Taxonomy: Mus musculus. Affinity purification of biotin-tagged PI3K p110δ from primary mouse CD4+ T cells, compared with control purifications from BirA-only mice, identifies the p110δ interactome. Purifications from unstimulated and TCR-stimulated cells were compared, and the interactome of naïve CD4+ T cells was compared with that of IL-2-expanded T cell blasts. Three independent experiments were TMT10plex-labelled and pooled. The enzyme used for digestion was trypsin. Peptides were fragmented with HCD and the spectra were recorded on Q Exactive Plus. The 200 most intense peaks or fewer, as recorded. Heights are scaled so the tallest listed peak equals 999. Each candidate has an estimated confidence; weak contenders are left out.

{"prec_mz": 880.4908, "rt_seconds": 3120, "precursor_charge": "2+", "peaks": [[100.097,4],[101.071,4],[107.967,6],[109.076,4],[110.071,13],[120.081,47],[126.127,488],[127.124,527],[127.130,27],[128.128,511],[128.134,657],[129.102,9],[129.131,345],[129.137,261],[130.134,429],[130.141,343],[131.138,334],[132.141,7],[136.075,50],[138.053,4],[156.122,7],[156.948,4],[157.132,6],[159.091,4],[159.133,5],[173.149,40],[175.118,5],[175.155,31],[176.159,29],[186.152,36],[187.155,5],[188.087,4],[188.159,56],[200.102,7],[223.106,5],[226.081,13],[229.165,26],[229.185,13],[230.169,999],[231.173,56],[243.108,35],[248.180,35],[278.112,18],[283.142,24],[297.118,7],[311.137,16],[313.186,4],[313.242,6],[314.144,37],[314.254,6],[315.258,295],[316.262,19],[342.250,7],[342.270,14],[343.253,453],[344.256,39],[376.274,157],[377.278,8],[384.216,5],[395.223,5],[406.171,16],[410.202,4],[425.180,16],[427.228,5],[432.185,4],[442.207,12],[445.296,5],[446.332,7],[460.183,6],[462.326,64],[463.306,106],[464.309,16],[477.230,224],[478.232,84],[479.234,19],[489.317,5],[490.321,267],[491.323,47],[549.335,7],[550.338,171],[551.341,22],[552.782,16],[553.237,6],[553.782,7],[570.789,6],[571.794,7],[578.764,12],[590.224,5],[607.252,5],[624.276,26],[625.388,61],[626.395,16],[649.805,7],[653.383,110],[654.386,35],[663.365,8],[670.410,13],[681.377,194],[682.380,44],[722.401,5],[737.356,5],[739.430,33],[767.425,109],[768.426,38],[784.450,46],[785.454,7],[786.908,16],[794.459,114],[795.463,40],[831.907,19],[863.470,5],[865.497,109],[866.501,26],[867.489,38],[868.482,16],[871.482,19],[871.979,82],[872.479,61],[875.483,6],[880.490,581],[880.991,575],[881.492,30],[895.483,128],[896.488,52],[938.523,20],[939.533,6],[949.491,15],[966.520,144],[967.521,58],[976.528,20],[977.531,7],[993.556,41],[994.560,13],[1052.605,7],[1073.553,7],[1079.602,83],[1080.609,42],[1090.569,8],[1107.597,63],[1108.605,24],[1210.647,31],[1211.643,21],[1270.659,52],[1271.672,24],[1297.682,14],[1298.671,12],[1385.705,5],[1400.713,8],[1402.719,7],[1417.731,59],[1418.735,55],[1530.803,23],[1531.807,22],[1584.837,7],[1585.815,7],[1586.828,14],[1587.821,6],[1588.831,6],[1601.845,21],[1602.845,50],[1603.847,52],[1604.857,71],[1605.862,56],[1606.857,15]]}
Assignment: [+229.1629]-IFYNQAIMSSK[+229.1629] (very strong, 99%)
Mods: a TMT 6/10/11-plex tag on the N-terminus and a TMT 6/10/11-plex tag on K11
Molecular formula: C75[13C]8H132N16[15N]2O21S
Precursor mass error: -4.2 ppm
Explained intensity: 88%
Cleavages seen: 10 of 10
Species: Mus musculus
Observed mass: 1758.967 Da
Order not fixed by the main ion series: none
Ions assigned:
Q immonium: 101.07
F immonium: 120.08
tag reporter: 126.13
tag reporter: 127.12
tag reporter: 127.13
tag reporter: 128.13
tag reporter: 128.13
tag reporter: 129.13
tag reporter: 129.14
tag reporter: 130.13
tag reporter: 130.14
tag reporter: 131.14
tag reporter isotope: 132.14
Y immonium: 136.08
internal-QA: 200.10
whole tag: 230.17
whole tag isotope: 231.17
internal-NQ: 243.11
internal-YN: 278.11
internal-FY-28: 283.14
internal-FY: 311.14
internal-QAI: 313.19
internal-NQA: 314.14
a1: 315.26
a1 isotope: 316.26
b1: 343.25
b1 isotope: 344.26
y1: 376.27
y1 isotope: 377.28
internal-YNQ: 406.17
internal-FYN: 425.18
internal-NQAI: 427.23
y2-18: 445.30
a2: 462.33
y2: 463.31
y2 isotope: 464.31
b2: 490.32
b2 isotope: 491.32
y3: 550.34
y3 isotope: 551.34
internal-FYNQ: 553.24
a3: 625.39
a3 isotope: 626.40
b3: 653.38
b3 isotope: 654.39
y4-18: 663.37
y4: 681.38
y4 isotope: 682.38
a4: 739.43
b4: 767.43
b4 isotope: 768.43
y5: 794.46
y5 isotope: 795.46
y6: 865.50
y6 isotope: 866.50
a5: 867.49
p-18^2: 871.48
p-17^2: 871.98
p-17^2 isotope: 872.48
p^2: 880.49
p^2 isotope: 880.99
p^2 2nd isotope: 881.49
b5: 895.48
b5 isotope: 896.49
a6: 938.52
a6 isotope: 939.53
b6-17: 949.49
b6: 966.52
b6 isotope: 967.52
y7-17: 976.53
y7-17 isotope: 977.53
y7: 993.56
y7 isotope: 994.56
b7: 1079.60
b7 isotope: 1080.61
y8-17: 1090.57
y8: 1107.60
y8 isotope: 1108.61
b8: 1210.65
b8 isotope: 1211.64
y9: 1270.66
y9 isotope: 1271.67
b9: 1297.68
y10-17: 1400.71
y10: 1417.73
y10 isotope: 1418.74